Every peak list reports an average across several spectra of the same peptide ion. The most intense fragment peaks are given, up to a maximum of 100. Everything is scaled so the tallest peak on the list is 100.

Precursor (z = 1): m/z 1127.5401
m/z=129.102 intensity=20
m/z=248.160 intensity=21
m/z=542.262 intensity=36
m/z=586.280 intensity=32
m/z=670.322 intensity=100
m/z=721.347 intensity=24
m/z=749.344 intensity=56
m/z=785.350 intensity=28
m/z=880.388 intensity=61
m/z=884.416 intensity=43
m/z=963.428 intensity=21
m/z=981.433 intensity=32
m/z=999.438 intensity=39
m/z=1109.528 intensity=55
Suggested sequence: KDVDGAYMTK - firm, 99%
Theoretical neutral mass: 1126.5329 Da
Source protein: Keratin, type II cytoskeletal 1 (KRT1, P04264)
Position in protein: 289-298
Organism: Homo sapiens
Order not shown by the fragments: G5-A6
What each peak is: y2 at 248.16; y4 at 542.26; y6 at 670.32; y7 at 785.35; y8 at 884.42; y9 at 999.44; b6 at 586.28; b7 at 749.34; b8 at 880.39; b9 at 981.43; y1-18 at 129.10; b9-18 at 963.43; a7 at 721.35; p-18 at 1109.53

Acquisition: The analysed material came from Homo sapiens. Fragmentation: HCD.